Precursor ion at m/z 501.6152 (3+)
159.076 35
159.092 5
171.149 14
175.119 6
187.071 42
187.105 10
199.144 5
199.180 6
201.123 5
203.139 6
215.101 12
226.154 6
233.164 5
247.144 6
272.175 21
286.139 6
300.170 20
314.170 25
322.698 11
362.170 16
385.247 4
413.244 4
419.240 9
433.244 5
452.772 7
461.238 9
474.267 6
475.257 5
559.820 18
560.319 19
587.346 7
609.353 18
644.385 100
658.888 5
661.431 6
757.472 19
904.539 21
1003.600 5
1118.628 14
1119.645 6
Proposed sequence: GEVVDVFIPKPFR
Conf.: very strong
Other candidates: none in contention
PTMs: none
Theoretical neutral mass: 1501.8293 Da
Error: -3.7 ppm
Bond coverage: 9 of 12
Fragment annotation:
175.119  y1
419.240  y3
644.385  y5
322.698  y5^2
757.472  y6
904.539  y7
452.772  y7^2
1003.600  y8
1118.628  y9
559.820  y9^2
609.353  y10^2
658.888  y11^2
187.071  b2
286.139  b3
159.076  a2
171.149  int VV-CO
187.105  int VD-CO
199.144  int VV
215.101  int VD
226.154  int PK
247.144  int VF
314.170  int VVD
362.170  int DVF
461.238  int VDVF
475.257  int DVFI
560.319  y9^2 isotope

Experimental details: The biological source of the sample is Cricetulus griseus. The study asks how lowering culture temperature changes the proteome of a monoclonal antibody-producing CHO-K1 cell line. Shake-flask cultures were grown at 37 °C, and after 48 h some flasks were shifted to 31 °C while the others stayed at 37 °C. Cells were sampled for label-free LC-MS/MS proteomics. Experimental condition: strain: CHO-K1 (monoclonal antibody producing); material: cells; medium: SFM-II; treatment: temperature shift to 31 °C. Protein cleavage by trypsin. Mass spectrometer Orbitrap Eclipse, fragmentation HCD.